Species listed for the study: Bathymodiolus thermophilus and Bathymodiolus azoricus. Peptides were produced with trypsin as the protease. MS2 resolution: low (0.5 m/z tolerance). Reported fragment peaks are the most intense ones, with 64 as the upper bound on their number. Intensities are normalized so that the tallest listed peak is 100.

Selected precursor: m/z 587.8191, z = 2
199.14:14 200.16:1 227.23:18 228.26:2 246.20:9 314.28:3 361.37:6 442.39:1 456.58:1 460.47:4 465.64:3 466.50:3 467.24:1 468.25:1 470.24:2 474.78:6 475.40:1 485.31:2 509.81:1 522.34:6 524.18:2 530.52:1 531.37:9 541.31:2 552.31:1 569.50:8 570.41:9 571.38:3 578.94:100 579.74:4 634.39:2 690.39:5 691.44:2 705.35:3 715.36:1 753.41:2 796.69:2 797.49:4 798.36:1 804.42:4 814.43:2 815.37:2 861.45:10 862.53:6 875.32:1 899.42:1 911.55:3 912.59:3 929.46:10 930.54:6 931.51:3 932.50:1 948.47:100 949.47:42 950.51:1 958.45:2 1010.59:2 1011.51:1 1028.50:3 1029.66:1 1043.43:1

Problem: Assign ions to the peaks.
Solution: y2 +VK at 246.20 | y3 +D at 361.37 | y4 +V at 460.47 | y6 +TE at 690.39 | y7 +N at 804.42 | y8 +G at 861.45 | y9 +S at 948.47 | y9++ at 474.78 | y10++ +L at 531.37 | b2 +LL at 227.23 | b3 +S at 314.28 | b5 +GN at 485.31 | b8 +TEV at 814.43 | b9 +D at 929.46 | b10 +V at 1028.50 | y10-H2O++ at 522.34 | b8-NH3 at 797.49 | b9-H2O at 911.55 | a2 at 199.14 | precursor-H2O++ at 578.94 | y6 isotope at 691.44 | b8-NH3 isotope at 798.36 | y8 isotope at 862.53 | y9 isotope at 949.47 | b10 isotope at 1029.66

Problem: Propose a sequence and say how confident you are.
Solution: LLSGNTEVDVK
Reliability: secure
Not ruled out: none close

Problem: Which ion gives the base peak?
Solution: m/z 948.47 is assigned as y9, that is, the last 9 residues (SGNTEVDVK), charge 1+.

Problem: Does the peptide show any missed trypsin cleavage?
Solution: No.